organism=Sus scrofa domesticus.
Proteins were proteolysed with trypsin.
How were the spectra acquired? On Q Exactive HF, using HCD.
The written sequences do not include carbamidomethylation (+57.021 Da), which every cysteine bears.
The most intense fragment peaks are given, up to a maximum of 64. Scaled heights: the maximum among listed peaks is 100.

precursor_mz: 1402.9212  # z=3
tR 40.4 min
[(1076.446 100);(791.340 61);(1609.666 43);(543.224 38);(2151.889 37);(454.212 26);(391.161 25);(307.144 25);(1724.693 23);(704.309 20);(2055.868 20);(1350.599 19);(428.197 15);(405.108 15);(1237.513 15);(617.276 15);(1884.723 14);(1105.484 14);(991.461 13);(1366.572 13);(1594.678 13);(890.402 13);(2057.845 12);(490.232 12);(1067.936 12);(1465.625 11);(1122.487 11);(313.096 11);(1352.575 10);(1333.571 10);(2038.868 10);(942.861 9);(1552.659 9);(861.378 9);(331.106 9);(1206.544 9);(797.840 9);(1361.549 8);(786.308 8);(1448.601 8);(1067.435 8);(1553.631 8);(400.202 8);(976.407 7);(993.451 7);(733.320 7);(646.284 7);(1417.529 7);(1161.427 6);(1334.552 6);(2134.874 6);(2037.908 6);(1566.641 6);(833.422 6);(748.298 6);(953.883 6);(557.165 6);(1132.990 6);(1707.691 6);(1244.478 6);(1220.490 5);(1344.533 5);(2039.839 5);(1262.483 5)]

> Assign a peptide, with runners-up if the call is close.
FNEVSQKCEDIDECSTIPGICDGGECTNTVSSYFCK
Probability: 99%

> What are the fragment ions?
y2 307.144 | b3 391.161 | int CED 405.108 | int PGIC 428.197 | y3 454.212 | b4 490.232 | int PGICD 543.224 | y4 617.276 | y5 704.309 | b12^2+ 733.320 | y6 791.340 | b13^2+ 797.840 | b7 833.422 | y7 890.402 | y16^2+ 942.861 | b8-NH3 976.407 | y8 991.461 | b8 993.451 | y19-H2O^2+ 1067.435 | y19-H2O^2+ isotope 1067.936 | y19^2+ 1076.446 | y9 1105.484 | b9 1122.487 | y20^2+ 1132.990 | y10 1206.544 | b10-NH3 1220.490 | b10 1237.513 | b11-NH3 1333.571 | b11 1350.599 | y11 1366.572 | b12-NH3 1448.601 | b12 1465.625 | y13 1552.659 | b13 1594.678 | y14 1609.666 | y15-NH3 1707.691 | y15 1724.693 | y16 1884.723 | b17-NH3 2038.868 | b17 2055.868 | b18-H2O 2134.874 | y19 2151.889

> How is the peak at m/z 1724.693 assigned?
mz=1724.693; ion=y15; description=the last 15 residues (DGGECTNTVSSYFCK), charge 1+

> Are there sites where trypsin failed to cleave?
Yes, 1; the enzyme did not cut after K7.